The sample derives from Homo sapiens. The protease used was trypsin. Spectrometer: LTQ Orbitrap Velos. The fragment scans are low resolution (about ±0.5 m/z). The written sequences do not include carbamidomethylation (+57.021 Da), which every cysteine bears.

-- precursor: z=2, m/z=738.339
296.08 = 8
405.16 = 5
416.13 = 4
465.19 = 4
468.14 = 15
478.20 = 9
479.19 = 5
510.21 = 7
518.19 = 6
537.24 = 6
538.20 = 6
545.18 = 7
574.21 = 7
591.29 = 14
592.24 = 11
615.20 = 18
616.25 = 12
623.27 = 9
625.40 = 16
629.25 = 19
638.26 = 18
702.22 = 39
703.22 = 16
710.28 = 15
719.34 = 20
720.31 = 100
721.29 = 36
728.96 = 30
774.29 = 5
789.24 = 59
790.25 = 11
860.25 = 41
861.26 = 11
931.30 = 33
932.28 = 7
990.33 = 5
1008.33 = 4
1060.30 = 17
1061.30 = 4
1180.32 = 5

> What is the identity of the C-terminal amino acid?
R = arginine.

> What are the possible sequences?
LSSQEAASSFGDDR[+6.0201]
Confidence in the match: 0.99

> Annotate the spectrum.
296.08 (y2) | 416.13 (b4) | 468.14 (y4) | 545.18 (b5) | 615.20 (y5) | 629.25 (y12-H2O^2+) | 638.26 (y12^2+) | 702.22 (y6) | 703.22 (y6 13C) | 728.96 (precursor-H2O^2+) | 774.29 (b8) | 789.24 (y7) | 790.25 (y7 13C) | 860.25 (y8) | 931.30 (y9) | 932.28 (y9 13C) | 990.33 (b10-H2O) | 1008.33 (b10) | 1060.30 (y10) | 1061.30 (y10 13C) | 1180.32 (b12)

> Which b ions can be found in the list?
b4, b5, b8, b10 and b12.

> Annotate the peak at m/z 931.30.
The m/z 931.30 peak is y9, meaning the last 9 residues (AASSFGDDR), charge 1+.